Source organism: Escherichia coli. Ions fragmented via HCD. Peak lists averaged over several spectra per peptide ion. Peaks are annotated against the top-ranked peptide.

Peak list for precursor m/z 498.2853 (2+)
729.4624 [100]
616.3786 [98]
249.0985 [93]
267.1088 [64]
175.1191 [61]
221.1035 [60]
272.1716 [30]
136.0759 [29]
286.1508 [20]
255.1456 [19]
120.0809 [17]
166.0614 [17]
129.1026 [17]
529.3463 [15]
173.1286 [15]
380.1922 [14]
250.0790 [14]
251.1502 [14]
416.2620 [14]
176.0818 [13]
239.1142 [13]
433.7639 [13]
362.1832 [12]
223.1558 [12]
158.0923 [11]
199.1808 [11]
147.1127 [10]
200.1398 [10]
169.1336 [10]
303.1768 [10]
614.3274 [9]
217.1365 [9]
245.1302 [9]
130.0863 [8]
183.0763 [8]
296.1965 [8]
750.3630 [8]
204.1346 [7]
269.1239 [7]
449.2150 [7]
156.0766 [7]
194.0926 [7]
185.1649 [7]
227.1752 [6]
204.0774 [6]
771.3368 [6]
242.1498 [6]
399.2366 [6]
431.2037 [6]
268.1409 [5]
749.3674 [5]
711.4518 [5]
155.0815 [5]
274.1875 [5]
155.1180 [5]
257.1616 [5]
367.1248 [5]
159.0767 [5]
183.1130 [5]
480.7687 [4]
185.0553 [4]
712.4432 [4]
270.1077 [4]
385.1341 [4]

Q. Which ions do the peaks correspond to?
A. 175.1191 [y_1], 303.1768 [y_2], 416.2620 [y_3], 529.3463 [y_4], 616.3786 [y_5], 729.4624 [y_6], 433.7639 [y_7^2], 267.1088 [b_2], 380.1922 [b_3], 158.0923 [y_1-NH3], 286.1508 [y_2-NH3], 399.2366 [y_3-NH3], 711.4518 [y_6-H2O], 249.0985 [b_2-H2O], 362.1832 [b_3-H2O], 449.2150 [b_4-H2O], 239.1142 [a_2], 199.1808 [int LI-CO], 223.1558 [int HL-CO], 227.1752 [int LI], 242.1498 [int IQ], 251.1502 [int HL], 712.4432 [y_6-H2O 13C]

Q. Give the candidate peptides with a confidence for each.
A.
  EHLSLIQR | 99%